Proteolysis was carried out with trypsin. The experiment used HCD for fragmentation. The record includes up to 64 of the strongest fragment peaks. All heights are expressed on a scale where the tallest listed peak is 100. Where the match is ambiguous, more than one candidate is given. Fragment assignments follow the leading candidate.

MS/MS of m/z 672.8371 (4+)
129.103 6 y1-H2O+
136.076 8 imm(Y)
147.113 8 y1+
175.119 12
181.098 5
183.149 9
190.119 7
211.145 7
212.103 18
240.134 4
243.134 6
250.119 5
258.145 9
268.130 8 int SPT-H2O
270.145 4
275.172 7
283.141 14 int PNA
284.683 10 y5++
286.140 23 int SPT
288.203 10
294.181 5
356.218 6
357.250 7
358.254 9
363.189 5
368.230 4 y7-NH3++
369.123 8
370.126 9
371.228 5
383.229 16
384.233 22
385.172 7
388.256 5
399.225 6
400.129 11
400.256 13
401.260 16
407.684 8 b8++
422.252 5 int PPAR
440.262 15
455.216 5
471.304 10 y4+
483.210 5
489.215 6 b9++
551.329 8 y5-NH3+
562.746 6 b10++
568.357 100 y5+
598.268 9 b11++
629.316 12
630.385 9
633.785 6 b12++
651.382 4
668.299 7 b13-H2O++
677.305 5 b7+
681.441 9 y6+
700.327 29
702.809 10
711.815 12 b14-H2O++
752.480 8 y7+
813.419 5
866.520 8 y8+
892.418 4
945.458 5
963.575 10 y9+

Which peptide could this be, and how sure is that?
  [Carbamyl]-ASPGHSPHYFAASSPTSPNALPPARK (prob. 0.99)

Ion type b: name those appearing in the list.
b7, b8, b9, b10, b11 and b12.

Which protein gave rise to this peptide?
Nuclear pore membrane glycoprotein 210 (NUP210, Q8TEM1), residues 1847 to 1872.

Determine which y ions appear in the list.
y1, y4, y5, y6, y7, y8 and y9.

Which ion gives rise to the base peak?
Ion: y5+. m/z: 568.357. Corresponds to the last 5 residues (PPARK), charge 1+.